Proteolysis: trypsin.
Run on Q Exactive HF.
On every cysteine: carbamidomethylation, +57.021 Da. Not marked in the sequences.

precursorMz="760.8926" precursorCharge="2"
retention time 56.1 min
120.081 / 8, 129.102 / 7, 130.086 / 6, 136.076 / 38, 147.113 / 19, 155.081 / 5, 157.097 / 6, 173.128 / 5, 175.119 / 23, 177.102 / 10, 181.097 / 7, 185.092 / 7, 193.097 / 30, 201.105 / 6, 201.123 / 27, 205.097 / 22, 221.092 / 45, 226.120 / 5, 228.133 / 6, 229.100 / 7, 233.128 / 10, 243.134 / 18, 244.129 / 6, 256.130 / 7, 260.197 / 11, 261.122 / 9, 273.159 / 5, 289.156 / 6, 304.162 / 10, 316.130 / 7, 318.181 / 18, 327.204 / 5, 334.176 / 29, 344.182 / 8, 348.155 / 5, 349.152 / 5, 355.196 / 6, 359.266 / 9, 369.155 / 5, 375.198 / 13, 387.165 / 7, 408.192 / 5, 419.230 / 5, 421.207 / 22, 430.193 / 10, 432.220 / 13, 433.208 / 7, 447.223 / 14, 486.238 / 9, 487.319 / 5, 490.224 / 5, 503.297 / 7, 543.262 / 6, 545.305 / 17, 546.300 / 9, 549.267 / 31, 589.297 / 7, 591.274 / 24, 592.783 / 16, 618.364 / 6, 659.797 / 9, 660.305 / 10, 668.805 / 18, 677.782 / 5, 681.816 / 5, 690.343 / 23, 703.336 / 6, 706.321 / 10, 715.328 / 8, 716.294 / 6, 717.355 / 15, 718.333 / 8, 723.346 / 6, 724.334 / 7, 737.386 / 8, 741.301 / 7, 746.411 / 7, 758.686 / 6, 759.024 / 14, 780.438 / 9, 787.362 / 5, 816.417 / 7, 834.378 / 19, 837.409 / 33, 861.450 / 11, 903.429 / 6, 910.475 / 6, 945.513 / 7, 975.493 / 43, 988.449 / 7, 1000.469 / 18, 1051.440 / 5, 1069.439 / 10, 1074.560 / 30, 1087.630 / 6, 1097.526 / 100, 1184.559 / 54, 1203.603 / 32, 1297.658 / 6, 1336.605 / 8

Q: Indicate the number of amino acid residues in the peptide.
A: 13 residues.

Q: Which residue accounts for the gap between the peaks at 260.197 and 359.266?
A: Subtraction gives 99.069, which matches the residue mass of valine (V) (99.068).

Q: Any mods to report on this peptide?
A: The answer is no.

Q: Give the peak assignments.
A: 975.493 [y8], 1203.603 [y10], 1074.560 [y9], 205.097 [b2], 147.113 [y1], 318.181 [b3], 447.223 [b4], 861.450 [y7], 260.197 [y2], 177.102 [a2], 359.266 [y3], 120.081 [immonium F], 129.102 [y1-18], 130.086 [y1-17], 618.364 [y5], 487.319 [y4], 419.230 [a4]

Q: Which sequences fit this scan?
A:
1. GFIEVNDQMQVIK (99%)
Probably mixed in: GYISPYFVTDAER/2 at m/z 759.37, with 175.119 [y1], 221.092 [b2], 304.162 [y2], 334.176 [b3], 375.198 [y3], 421.207 [b4], 490.224 [y4], 591.274 [y5], 690.343 [y6], 837.409 [y7], 1000.469 [y8], 1097.526 [y9], 1184.559 [y10]